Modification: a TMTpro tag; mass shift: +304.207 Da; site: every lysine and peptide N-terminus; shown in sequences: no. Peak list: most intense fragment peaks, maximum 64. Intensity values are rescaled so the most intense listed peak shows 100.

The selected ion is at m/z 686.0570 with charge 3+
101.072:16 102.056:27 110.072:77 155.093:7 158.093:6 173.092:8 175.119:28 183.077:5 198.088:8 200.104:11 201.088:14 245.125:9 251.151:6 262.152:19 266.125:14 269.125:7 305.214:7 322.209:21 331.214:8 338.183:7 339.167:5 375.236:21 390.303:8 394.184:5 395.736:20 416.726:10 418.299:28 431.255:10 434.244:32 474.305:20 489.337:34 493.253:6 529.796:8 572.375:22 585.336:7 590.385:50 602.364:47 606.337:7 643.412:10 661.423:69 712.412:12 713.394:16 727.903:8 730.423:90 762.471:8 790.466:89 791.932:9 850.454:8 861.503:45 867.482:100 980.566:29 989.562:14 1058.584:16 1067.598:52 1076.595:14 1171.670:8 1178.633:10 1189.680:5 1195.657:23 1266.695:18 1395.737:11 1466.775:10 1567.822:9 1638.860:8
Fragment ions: 101.072 immonium Q, 102.056 immonium E, 110.072 immonium H, 158.093 y(1)-NH3, 173.092 int(AT), 175.119 y(1), 183.077 int(AE-H2O), 200.104 int(AQ), 201.088 int(AE), 245.125 y(2)-NH3, 251.151 int(LH), 262.152 y(2), 266.125 int(HQ), 305.214 cleaved tag, 338.183 int(SLH), 375.236 y(3), 390.303 a(1), 394.184 int(HQQ), 418.299 b(1), 434.244 y(7) 2+, 474.305 y(4), 489.337 b(2), 493.253 int(HQQV), 572.375 b(3)-H2O, 585.336 y(5)-NH3, 590.385 b(3), 602.364 y(5), 643.412 b(4)-H2O, 661.423 b(4), 712.412 y(6)-H2O, 713.394 y(6)-NH3, 727.903 b(11) 2+, 730.423 y(6), 762.471 a(5), 790.466 b(5), 791.932 b(12) 2+, 850.454 y(7)-NH3, 861.503 b(6), 867.482 y(7), 980.566 y(8), 989.562 b(7), 1058.584 b(8)-H2O, 1067.598 y(9), 1076.595 b(8), 1171.670 b(9)-H2O, 1178.633 y(10)-NH3, 1189.680 b(9), 1195.657 y(10), 1266.695 y(11), 1395.737 y(12), 1466.775 y(13), 1567.822 y(14), 1638.860 y(15)
ID: LATAEAQSLHQQVLSR
Chance of being right: 0.99
Mods: only the fixed ones | Calculated monoisotopic mass: 2055.1397 Da | Intensity explained: 92% | Protein: Xin actin-binding repeat-containing protein 1 (Xirp1, O70373) | Organism: Mus musculus | Measured neutral mass: 2055.149 Da

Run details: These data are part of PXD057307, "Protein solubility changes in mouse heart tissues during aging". The specimen is from Mus musculus. Recorded for this sample: material: heart tissue; fraction: 40. The protein sample was treated with trypsin for digestion. For these measurements the instrument was Q Exactive HF and fragmentation was done by HCD.